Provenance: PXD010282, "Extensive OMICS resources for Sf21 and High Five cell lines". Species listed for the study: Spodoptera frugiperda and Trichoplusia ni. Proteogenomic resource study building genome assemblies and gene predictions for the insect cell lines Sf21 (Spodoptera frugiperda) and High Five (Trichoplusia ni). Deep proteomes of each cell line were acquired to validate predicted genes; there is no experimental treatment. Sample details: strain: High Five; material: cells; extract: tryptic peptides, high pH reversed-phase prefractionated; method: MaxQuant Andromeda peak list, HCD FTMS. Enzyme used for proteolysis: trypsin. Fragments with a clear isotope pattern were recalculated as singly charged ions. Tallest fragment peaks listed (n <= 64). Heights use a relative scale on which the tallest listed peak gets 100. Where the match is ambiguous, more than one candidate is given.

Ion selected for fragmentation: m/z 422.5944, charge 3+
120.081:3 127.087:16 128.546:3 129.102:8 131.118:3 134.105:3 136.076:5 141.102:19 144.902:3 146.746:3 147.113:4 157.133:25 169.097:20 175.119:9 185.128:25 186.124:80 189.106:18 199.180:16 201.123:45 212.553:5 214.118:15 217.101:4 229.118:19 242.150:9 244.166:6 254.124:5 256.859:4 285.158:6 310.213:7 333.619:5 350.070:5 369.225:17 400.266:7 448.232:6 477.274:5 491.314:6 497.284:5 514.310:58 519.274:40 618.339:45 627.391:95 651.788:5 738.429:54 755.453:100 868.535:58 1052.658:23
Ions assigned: y1-H2O 129.10 | y1 147.11 | internal AL-CO 157.13 | internal AL 185.13 | a2 186.12 | b2 214.12 | internal IQ 242.15 | y2 244.17 | b3 285.16 | y3 400.27 | y8^2+ 491.31 | y4-NH3 497.28 | y4 514.31 | y5 627.39 | y6-NH3 738.43 | y6 755.45 | y7 868.54 | y9 1052.66
Best match: NVALIQLNRPK, probability 99%
Modified residues: none
Chemical formula: C56H100N18O15
Calculated monoisotopic mass: 1264.7616 Da
Precursor mass error: -0.1 ppm
Cleavages seen: 9 of 10
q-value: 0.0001
Protein's organism: Trichoplusia ni